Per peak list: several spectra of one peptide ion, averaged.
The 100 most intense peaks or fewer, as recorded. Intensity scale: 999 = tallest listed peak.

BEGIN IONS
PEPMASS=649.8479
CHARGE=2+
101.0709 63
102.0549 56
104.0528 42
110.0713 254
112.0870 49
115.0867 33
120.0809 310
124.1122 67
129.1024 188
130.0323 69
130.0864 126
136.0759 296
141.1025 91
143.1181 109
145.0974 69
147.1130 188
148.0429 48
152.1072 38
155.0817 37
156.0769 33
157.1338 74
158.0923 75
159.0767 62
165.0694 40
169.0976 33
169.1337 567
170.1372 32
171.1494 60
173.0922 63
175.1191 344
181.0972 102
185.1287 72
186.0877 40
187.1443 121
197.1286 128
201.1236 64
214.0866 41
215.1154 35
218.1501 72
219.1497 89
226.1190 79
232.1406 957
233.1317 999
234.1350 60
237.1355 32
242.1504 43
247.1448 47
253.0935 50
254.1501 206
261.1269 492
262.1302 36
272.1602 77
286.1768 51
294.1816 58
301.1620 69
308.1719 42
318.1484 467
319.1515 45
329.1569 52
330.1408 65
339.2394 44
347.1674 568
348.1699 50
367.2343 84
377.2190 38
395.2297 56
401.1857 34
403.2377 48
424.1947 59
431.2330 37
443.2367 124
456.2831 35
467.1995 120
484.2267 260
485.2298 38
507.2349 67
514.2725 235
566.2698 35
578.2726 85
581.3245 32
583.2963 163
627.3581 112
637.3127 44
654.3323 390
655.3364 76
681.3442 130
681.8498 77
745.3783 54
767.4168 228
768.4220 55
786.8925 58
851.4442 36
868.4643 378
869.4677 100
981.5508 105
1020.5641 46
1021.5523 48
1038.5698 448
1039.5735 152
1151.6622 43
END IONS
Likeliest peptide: M[Oxidation]IGLTIAVHN[Deamidated]GR
Confidence in the match: very strong
Mods: oxidation on M1 and deamidation on N10 | Intensity explained: 66% | Bond coverage: 11 of 11 | Species: Escherichia coli
Labelled peaks: 233.1317 = a2; 232.1406 = y2; 347.1674 = y3; 261.1269 = b2; 318.1484 = b3; 1038.5698 = y10; 654.3323 = y6; 868.4643 = y8; 175.1191 = y1; 484.2267 = y4; 110.0713 = imm. H; 514.2725 = b5-H2O; 767.4168 = y7; 254.1501 = b3-CH4SO; 583.2963 = y5; 1039.5735 = y10 13C; 197.1286 = b2-CH4SO; 467.1995 = y4-NH3; 627.3581 = b6-H2O; 981.5508 = y9; 869.4677 = y8 13C; 367.2343 = b4-CH4SO; 272.1602 = int. GLT; 655.3364 = y6 13C; 158.0923 = y1-NH3; 157.1338 = int. IA-CO; 185.1287 = int. IA; 330.1408 = y3-NH3; 234.1350 = a2 13C; 768.4220 = y7 13C; 329.1569 = y3-H2O; 286.1768 = int. TIA; 253.0935 = int. HN[Deamidated]; 348.1699 = y3 13C; 112.0870 = imm. R-NH3; 1021.5523 = y10-NH3; 403.2377 = a4; 1020.5641 = y10-H2O; 319.1515 = b3 13C; 1151.6622 = y11; 104.0528 = imm. M; 308.1719 = int. AVH; 485.2298 = y4 13C; 431.2330 = b4; 851.4442 = y8-NH3; 262.1302 = b2 13C; 215.1154 = y2-NH3; 566.2698 = y5-NH3; 237.1355 = int. VH

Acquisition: The sample was prepared from Escherichia coli. Fragmented using HCD.